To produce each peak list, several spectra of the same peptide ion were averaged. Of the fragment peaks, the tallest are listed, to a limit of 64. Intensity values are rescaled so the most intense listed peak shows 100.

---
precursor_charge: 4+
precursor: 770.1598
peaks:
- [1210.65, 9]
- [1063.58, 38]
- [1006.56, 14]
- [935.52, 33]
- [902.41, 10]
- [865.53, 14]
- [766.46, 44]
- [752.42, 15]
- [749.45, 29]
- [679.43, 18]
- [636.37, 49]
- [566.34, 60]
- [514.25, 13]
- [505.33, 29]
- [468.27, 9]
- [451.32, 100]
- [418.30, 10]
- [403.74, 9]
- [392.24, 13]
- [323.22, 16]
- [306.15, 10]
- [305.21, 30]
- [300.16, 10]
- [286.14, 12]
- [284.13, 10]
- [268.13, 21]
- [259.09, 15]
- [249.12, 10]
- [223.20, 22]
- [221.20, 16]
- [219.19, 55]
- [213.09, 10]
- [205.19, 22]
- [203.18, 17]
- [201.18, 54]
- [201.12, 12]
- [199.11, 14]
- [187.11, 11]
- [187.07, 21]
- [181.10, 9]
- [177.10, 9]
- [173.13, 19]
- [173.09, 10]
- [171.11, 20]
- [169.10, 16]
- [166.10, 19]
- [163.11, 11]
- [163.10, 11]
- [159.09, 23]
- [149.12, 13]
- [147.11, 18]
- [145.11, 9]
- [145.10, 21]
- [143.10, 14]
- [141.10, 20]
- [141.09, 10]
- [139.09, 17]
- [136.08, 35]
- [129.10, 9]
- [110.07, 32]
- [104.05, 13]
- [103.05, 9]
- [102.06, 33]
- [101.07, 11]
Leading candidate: (+304.21)-SLMLGEAGFTPTSIDTTADVSLDK(+304.21) - very high
Modifications: an iTRAQ 8-plex tag on the N-terminus and an iTRAQ 8-plex tag on K24; Matched intensity: 45%; Bonds covered: 13 of 23; Protein match: Peroxiredoxin OsmC (osmC, P0C0L2); Protein positions: 65-88; Order not fixed by the main ion series: G5-E6, T10-D19
Assignments:
451.32	y1
566.34	y2
636.37	b3
766.46	y4
1063.58	b8
102.06	E immonium
935.52	b6
305.21	cleaved tag
749.45	b4
505.33	b2
268.13	int. PTS-18
679.43	y3
1006.56	b7
865.53	y5
392.24	b1
104.05	M immonium
514.25	int. PTSID
286.14	int. PTS
300.16	int. LGE
306.15	int. GFT
1210.65	b9

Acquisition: Sample from Escherichia coli. Fragmented using HCD.